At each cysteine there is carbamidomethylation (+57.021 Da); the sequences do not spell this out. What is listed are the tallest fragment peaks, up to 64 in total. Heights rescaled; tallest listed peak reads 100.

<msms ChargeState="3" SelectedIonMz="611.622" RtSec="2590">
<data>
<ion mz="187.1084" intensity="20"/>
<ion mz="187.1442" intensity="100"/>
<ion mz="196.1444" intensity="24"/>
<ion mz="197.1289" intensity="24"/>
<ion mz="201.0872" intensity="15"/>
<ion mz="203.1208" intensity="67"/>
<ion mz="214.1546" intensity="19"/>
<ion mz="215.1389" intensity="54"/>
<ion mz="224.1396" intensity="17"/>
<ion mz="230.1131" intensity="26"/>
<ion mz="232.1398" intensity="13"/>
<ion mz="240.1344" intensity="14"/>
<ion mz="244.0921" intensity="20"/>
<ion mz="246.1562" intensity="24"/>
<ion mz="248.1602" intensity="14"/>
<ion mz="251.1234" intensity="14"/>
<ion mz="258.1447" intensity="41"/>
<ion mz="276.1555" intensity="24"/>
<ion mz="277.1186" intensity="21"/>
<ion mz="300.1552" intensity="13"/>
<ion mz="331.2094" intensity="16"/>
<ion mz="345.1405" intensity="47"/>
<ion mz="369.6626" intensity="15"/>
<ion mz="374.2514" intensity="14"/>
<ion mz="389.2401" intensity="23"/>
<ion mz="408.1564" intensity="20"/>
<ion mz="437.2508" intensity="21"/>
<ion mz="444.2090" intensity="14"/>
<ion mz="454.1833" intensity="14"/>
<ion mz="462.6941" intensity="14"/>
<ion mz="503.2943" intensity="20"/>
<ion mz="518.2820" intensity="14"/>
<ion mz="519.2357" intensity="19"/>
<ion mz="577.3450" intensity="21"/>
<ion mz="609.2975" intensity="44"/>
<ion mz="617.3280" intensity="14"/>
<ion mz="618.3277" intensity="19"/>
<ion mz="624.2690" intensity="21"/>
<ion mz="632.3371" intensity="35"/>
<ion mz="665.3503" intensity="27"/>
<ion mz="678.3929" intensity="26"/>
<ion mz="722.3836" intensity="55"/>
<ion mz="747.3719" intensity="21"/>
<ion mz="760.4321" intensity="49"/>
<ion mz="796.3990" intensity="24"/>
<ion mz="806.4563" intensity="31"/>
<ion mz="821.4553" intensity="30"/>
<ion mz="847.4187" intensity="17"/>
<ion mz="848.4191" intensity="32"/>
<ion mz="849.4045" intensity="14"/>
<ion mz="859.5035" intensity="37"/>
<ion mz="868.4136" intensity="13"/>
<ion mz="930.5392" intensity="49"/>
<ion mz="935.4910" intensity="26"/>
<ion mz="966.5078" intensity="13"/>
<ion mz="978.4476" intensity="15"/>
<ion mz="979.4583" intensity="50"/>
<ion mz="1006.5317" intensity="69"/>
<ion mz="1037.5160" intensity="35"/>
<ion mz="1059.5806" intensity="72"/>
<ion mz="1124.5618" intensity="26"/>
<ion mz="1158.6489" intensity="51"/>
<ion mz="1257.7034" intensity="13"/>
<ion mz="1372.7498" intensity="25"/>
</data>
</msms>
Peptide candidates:
* KNDEHNEGLMFEIEK (very likely)
Modifications: none; Molecular formula: C78H121N21O28S; Calculated monoisotopic mass: 1831.8411 Da; Share of listed intensity explained: 13%; Protein match: T-lymphocyte triggering factor (LMXM_36_1910, E9ASW4); Position in protein: 261-275; Protein's organism: Leishmania mexicana; Order taken from the database: K1-H5, E7-G8, E14-K15
Marked peaks: 276.16 [y2 +EK]; 389.24 [y3 +I]; 518.28 [y4 +E]; 665.35 [y5 +F]; 796.40 [y6 +M]; 624.27 [b5]; 369.66 [b6^2+ +N]; 462.69 [b8^2+ +EG]; 519.24 [b9^2+ +L]; 258.14 [y2-H2O]; 454.18 [b8-NH3^2+]
Probably mixed in: VMTQDVVEAVKEEAKR [z=3] - 374.25 [y3]; 503.29 [y4]; 632.34 [y5]; 760.43 [y6]; 859.50 [y7]; 930.54 [y8]; 1059.58 [y9]; 1158.65 [y10]; 1372.75 [y12]

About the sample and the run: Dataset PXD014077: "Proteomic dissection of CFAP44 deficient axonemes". The biological source of the sample is Leishmania mexicana MHOM/GT/2001/U1103. Promastigotes extracted with 1% octylglucoside, then 1M NaCl; flagellar skeletons purified by sucrose gradient centrifugation; FASP tryptic digestion; LC-MS/MS on Q Exactive; label-free quantitation (SINQ). Sample conditions: strain: MHOM/GT/2001/U1103 Cas9 T7; material: flagellar skeletons (axonemes) of promastigotes; genotype: parental (Cas9 T7); extract: detergent- and salt-insoluble flagellar skeleton fraction. Peptides were produced with trypsin as the protease. Spectra from Q Exactive, fragmentation method HCD.